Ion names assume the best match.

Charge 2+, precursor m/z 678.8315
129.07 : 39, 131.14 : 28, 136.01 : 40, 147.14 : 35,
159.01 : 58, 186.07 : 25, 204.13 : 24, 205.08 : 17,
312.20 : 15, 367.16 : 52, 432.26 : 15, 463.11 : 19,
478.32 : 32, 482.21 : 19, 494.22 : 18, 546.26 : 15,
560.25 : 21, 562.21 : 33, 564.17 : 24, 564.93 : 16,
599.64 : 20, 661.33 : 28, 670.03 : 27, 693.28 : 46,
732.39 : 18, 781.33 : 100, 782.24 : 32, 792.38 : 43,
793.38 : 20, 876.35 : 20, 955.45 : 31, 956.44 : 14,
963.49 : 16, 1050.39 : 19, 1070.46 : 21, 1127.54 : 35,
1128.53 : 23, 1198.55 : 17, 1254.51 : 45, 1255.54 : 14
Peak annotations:
y1	147.14
y3	432.26
y4	546.26
y5	693.28
y6	792.38
y7	955.45
y7²⁺	478.32
y8	1070.46
y9	1127.54
y9²⁺	564.17
y10	1198.55
y10²⁺	599.64
b2	159.01
y1-H2O	129.07
a2	131.14
p-H2O²⁺	670.03
imm. Y	136.01
y6 13C	793.38
y7 13C	956.44
y9 13C	1128.53
Likeliest peptide: SAAGN[Deamidated]YVFNERK, probability 95%
Modifications: deamidation on N5
Theoretical neutral mass: 1355.6470 Da
Precursor error: +1.1 ppm
Neutral mass: 1355.648 Da

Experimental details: The digestion used trypsin. Acquisition details: instrument Orbitrap Fusion, fragmentation HCD. The fragment scans are low resolution (about ±0.5 m/z).